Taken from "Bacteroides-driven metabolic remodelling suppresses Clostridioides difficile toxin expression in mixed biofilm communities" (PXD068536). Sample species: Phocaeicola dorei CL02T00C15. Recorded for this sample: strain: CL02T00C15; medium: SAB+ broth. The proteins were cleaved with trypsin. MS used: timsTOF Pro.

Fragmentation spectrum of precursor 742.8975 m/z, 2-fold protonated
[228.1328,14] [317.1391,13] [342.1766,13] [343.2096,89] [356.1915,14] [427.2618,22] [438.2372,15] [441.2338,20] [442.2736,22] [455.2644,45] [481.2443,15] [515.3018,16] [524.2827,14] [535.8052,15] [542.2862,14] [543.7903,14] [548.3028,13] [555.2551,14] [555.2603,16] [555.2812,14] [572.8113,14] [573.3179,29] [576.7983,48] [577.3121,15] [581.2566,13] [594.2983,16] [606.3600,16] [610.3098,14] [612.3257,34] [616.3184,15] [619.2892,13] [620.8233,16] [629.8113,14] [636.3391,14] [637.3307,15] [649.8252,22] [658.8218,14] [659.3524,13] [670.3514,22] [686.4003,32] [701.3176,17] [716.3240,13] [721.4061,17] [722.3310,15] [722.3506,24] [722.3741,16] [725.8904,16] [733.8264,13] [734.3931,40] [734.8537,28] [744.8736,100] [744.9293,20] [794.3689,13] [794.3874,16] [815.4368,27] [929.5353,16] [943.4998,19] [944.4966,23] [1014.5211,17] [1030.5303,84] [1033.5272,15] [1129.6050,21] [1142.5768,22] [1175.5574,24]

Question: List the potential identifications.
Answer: GLGQVSGAELMVPAR - high, 99%

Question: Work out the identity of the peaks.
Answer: 343.21: y3, 1030.53: y10, 455.26: b5, 734.39: prec-NH3++, 686.40: y6, 573.32: y5, 815.44: y7, 442.27: y4, 427.26: a5, 670.35: b8, 1142.58: b12, 1129.61: y11, 943.50: y9, 620.82: y12-NH3++, 438.24: b5-NH3, 524.28: b6-H2O, 228.13: b3, 542.29: b6, 356.19: b4

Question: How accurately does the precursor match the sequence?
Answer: Against the calculated m/z of 742.8981, the error is -0.8 ppm.